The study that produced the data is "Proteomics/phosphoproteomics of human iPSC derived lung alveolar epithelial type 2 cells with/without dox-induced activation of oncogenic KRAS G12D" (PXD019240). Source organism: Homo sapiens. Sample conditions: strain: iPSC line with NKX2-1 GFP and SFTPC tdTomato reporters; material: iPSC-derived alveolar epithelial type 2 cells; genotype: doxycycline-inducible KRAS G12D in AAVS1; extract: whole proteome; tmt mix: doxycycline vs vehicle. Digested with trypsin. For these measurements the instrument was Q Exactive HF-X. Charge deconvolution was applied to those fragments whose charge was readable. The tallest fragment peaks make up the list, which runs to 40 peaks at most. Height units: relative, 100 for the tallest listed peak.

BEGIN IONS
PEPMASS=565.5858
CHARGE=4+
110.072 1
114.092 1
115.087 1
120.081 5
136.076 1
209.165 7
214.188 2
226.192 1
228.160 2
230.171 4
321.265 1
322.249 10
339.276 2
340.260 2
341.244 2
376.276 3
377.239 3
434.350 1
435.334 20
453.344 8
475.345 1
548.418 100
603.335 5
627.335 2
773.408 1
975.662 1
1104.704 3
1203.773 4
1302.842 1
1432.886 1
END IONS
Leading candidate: [TMT6plex]-FPEPQEVVEELK[TMT6plex]K[TMT6plex], probability 90%
Molecular formula: C96[13C]12H174N19[15N]3O29; Precursor mass error: +0.5 ppm; From protein: Selenoprotein H (SELENOH, Q8IZQ5); Residues: 107-119; Protein's organism: Homo sapiens; Observed mass: 2258.314 Da; Residues the ladder does not order: P2-E3, P4-E6, E10-K12
Peaks accounted for: 376.276: y1 | 975.662: y4 | 1104.704: y5 | 1203.773: y6 | 1302.842: y7 | 377.239: b1 | 603.335: b3 | 120.081: imm(F) | 230.171: whole tag